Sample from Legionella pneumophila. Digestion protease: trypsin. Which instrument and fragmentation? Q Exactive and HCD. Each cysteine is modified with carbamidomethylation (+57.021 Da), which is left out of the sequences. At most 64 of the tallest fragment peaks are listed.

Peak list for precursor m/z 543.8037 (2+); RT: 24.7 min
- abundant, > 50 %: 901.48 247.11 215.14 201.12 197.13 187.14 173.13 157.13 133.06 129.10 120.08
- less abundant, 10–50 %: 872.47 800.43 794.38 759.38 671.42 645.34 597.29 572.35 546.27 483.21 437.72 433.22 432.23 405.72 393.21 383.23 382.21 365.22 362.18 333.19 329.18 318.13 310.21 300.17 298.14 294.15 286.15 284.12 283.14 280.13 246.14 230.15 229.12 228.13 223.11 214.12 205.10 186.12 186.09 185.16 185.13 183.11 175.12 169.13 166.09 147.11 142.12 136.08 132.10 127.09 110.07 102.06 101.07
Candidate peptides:
* ITINVNGKPM (99%)
Theoretical neutral mass: 1085.5903 Da
Share of listed intensity explained: 25%
Backbone bonds with an ion: 6 of 9
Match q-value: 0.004
Precursor neutral mass: 1085.593 Da
Cleavage: one end was not made by the enzyme
Assignments: 187.14 = a2, 197.13 = b2-H2O, 215.14 = b2, 247.11 = y2, 300.17 = int NGK, 310.21 = b3-H2O, 329.18 = int TIN, 432.23 = y4, 546.27 = y5, 645.34 = y6, 759.38 = y7, 872.47 = y8